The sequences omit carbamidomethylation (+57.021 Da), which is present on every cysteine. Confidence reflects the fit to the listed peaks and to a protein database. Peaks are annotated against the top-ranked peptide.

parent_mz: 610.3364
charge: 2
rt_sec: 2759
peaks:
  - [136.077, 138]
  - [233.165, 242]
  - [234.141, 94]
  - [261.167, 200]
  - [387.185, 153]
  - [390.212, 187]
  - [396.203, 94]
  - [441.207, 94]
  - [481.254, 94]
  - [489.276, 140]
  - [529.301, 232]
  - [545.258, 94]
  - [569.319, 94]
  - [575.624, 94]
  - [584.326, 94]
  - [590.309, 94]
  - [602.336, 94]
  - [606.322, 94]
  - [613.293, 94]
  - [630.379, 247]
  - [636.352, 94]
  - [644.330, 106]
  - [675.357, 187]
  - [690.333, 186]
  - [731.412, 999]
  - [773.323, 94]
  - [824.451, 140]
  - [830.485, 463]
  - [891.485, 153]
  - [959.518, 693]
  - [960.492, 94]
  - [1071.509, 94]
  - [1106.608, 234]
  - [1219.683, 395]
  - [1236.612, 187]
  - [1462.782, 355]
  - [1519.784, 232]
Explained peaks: 233.165 = a2, 489.276 = b4, 529.301 = y5, 590.309 = b5, 731.412 = y7, 830.485 = y8, 891.485 = b8, 959.518 = y9
Rank 1: LFEVTTLSGPR - very strong
PTMs: none; Taxon: Mus musculus; Precursor neutral mass: 1218.658 Da; Order not shown by the fragments: L1-F2, L7-S8, G9-R11

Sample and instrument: The sample was obtained from Mus musculus. Digestion protease: trypsin. MS instrument: TripleTOF 5600.